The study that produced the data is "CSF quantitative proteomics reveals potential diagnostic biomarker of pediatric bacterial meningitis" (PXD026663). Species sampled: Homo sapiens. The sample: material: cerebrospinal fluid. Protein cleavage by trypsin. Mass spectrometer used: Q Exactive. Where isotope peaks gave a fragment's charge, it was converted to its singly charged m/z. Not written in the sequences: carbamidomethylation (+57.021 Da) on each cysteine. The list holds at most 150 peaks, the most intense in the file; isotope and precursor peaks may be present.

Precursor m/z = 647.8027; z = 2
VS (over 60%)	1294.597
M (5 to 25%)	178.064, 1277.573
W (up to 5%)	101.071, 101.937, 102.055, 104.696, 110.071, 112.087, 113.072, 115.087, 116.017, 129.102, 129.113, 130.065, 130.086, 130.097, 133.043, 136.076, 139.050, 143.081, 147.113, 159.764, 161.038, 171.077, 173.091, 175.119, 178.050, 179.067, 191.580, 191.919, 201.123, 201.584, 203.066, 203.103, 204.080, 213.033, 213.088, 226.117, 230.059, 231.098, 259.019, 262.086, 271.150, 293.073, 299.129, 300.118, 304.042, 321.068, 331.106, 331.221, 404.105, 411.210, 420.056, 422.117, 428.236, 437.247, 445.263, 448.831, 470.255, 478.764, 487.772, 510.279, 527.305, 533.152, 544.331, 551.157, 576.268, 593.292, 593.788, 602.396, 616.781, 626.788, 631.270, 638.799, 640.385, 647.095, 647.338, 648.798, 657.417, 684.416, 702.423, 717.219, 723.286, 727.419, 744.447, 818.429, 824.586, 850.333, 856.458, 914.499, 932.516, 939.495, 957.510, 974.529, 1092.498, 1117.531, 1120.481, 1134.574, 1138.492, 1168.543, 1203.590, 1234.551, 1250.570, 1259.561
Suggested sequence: CCTESLVNRR 99%
Monoisotopic mass: 1293.5918 Da
Error: -0.7 ppm
Share of listed intensity explained: 77%
Cleavages seen: 9 of 9
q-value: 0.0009
Precursor neutral mass: 1293.591 Da
Residues the ladder does not order: none
Assigned peaks: y1 (175.12), y2 (331.22), y3 (445.26), y4 (544.33), y5 (657.42), y6 (744.45), y7(2+) (437.25), y8 (974.53), y8(2+) (487.77), y9 (1134.57), b2 (321.07), b3 (422.12), b4 (551.16), b9 (1120.48), y3-17 (428.24), y4-17 (527.31), y5-17 (640.39), y6-17 (727.42), y7-17 (856.46), y8-17 (957.51), y8-18(2+) (478.76), y9-17 (1117.53), b3-18 (404.11), b4-18 (533.15), a1 (133.04), a2 (293.07), a9 (1092.50), parent-18(2+) (638.80), parent (1294.60), imm(E) (102.06), imm(R-17) (112.09), imm(R) (129.11)